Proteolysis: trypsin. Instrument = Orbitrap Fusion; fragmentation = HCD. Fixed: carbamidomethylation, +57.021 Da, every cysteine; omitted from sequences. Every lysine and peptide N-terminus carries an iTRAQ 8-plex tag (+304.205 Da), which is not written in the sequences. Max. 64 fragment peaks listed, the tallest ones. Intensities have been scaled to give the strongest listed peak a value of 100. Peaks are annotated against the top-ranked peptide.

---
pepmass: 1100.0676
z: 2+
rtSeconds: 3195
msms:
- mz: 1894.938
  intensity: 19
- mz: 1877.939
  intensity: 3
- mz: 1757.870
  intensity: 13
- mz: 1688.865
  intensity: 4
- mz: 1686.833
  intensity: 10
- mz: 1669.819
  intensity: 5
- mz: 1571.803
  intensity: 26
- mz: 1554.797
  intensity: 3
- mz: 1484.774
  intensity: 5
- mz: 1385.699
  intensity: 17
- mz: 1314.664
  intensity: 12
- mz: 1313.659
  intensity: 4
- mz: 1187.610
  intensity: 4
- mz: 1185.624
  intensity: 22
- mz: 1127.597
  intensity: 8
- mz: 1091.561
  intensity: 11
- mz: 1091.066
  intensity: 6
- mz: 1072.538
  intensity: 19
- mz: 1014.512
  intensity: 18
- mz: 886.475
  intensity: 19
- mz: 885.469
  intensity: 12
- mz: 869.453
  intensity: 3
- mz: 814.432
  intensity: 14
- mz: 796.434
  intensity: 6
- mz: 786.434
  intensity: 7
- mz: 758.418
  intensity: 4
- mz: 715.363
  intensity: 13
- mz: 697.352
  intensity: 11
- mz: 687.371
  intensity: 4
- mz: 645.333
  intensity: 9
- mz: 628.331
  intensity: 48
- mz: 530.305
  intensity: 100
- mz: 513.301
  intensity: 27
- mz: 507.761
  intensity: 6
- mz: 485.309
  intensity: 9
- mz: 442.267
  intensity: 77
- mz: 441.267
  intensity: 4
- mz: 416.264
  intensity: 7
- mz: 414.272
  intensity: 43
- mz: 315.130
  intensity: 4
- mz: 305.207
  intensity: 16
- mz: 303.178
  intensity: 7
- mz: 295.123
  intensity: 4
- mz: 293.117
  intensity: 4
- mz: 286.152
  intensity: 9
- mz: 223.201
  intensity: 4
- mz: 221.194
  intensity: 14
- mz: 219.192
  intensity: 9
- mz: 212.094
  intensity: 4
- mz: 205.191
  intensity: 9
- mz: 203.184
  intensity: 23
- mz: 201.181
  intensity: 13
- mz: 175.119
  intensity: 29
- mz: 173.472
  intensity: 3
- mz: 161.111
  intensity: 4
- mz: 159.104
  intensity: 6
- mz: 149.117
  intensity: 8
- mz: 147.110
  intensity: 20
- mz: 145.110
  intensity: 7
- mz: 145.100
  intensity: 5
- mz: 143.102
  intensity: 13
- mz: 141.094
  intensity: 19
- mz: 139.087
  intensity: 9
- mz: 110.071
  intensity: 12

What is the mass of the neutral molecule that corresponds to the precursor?
It is 2198.121 Da, since (m/z − 1.00728) × 2 gives that value.

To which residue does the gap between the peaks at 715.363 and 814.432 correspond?
The gap comes to 99.069. The residue that fits is valine (V), residue mass 99.068.

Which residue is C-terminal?
R = arginine.

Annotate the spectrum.
530.305  y4
442.267  b1
628.331  b3
414.272  a1
175.119  y1
513.301  b2
1571.803  y14
1185.624  y10
1072.538  y9
886.475  y7
1014.512  b7
1385.699  y12
814.432  b5
1757.870  y16
715.363  b4
110.071  H immonium
1314.664  y11
885.469  b6
697.352  b4-18
1091.561  precursor-17(2+)
1686.833  y15
645.333  y5
485.309  a2
286.152  y2-17
1127.597  b8
416.264  y3
303.178  y2
796.434  b5-18
1091.066  precursor-18(2+)
1669.819  b13
1484.774  y13
758.418  y6
1313.659  b10
687.371  a4
315.130  internal GEQ
1554.797  b12
869.453  y7-17

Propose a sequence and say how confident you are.
HADSVAELGEQIDNLQR
Conf.: 99%